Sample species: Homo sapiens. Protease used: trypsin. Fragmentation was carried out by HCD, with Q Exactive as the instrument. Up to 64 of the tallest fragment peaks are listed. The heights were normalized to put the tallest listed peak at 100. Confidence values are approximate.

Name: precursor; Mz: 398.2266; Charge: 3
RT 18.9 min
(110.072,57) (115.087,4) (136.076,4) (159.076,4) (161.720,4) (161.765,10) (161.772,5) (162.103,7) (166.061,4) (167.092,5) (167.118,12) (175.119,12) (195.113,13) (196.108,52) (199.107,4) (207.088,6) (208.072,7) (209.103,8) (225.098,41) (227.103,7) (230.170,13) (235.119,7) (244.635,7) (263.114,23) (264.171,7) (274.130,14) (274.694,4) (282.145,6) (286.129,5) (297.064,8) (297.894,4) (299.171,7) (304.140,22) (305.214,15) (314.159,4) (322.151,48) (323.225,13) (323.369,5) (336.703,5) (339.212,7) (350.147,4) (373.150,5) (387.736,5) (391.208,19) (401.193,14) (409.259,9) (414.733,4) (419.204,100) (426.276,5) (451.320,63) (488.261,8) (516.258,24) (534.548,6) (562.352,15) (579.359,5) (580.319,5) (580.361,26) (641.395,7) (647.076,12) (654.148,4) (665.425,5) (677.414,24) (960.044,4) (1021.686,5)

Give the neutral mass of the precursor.
Applying (m/z − 1.00728) × 3 yields 1191.658 Da.

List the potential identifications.
SHPPPPEK[TMTpro]
Match confidence: 0.99

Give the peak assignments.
{"451.320": "y1", "580.361": "y2", "677.414": "y3", "339.212": "y3^2", "387.736": "y4^2", "225.098": "b2", "322.151": "b3", "419.204": "b4", "516.258": "b5", "562.352": "y2-H2O", "207.088": "b2-H2O", "304.140": "b3-H2O", "401.193": "b4-H2O", "391.208": "a4", "488.261": "a5", "167.118": "internal-PP-CO", "195.113": "internal-PP", "199.107": "internal-PE-CO", "227.103": "internal-PE", "235.119": "internal-HP", "110.072": "immonium H", "305.214": "tag ion"}